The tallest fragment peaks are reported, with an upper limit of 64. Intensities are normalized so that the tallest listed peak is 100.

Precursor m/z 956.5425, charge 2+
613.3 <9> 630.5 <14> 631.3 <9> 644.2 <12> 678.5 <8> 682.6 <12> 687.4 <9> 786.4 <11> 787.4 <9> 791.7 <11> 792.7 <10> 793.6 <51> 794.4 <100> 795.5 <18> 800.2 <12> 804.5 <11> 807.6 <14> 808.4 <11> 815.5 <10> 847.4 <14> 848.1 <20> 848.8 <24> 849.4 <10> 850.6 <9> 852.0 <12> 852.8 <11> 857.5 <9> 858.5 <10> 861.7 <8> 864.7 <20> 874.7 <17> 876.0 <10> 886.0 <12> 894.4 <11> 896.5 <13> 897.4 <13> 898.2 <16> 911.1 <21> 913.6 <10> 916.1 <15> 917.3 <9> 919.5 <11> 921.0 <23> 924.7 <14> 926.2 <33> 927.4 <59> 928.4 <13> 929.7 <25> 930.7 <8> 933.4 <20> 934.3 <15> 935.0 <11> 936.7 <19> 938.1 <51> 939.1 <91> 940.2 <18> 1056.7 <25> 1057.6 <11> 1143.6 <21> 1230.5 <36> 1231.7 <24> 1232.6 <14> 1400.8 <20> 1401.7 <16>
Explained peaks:
1230.5 y14
1056.7 y12
1231.7 y14 13C
1143.6 y13
1400.8 y16
1401.7 y16 13C
682.6 b7
786.4 y8
1057.6 y12 13C
913.6 b10
687.4 y7
857.5 y9
Suggested sequence: EGLLVGISSGAAAVAAVEVAK
Chance of being right: 90%
PTMs: none
Calculated mass: 1911.0677 Da
Error: +1.4 ppm
Cleavages seen: 8 of 20
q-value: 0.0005
From protein: Cysteine synthase (KP509_03G091800, A0A8T2V619)
Protein positions: 353-373
Neutral mass: 1911.070 Da

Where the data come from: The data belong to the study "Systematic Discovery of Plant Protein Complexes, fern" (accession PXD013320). The specimen is from Ceratopteris richardii. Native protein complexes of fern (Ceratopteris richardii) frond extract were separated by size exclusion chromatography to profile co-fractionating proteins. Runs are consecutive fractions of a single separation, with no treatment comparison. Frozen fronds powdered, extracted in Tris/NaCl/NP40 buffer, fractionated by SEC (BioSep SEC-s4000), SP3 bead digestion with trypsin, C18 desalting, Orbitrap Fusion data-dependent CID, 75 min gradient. Sample conditions: run type: fraction series; material: frond extract; extract: native extract, size exclusion chromatography. The proteins had been digested by trypsin. Mass spectrometer used: Orbitrap Fusion. Expect fragment mass errors of up to 0.5 m/z.